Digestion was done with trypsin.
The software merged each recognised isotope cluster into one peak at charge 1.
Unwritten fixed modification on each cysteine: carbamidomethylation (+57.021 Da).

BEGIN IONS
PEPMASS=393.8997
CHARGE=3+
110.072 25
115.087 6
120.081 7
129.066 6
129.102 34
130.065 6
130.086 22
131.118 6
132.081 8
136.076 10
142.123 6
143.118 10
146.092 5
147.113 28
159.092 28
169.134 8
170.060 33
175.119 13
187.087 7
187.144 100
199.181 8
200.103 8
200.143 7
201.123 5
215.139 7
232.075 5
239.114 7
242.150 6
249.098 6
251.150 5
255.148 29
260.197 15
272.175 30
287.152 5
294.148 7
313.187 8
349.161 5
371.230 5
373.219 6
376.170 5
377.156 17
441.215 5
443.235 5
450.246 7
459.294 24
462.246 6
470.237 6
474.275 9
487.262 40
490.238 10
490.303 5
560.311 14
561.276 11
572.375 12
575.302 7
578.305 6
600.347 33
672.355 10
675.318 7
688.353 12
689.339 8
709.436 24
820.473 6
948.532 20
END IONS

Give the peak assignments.
110.072 [imm. H] | 129.102 [y1-H2O+] | 130.086 [y1-NH3+] | 147.113 [y1+] | 187.144 [a2+] | 215.139 [b2+] | 260.197 [y2+] | 313.187 [int. IAQ] | 371.230 [y3-NH3+] | 450.246 [int. QHIA] | 459.294 [y4+] | 572.375 [y5+] | 709.436 [y6+] | 820.473 [y7-NH3+] | 948.532 [y8-NH3+]

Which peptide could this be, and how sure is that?
TLQQHIAQLK
Chance of being right: 0.99

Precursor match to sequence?
The theoretical m/z is 393.8997, which gives an error of +0.1 ppm.

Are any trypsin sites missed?
None.

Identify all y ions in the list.
y1, y2, y4, y5 and y6.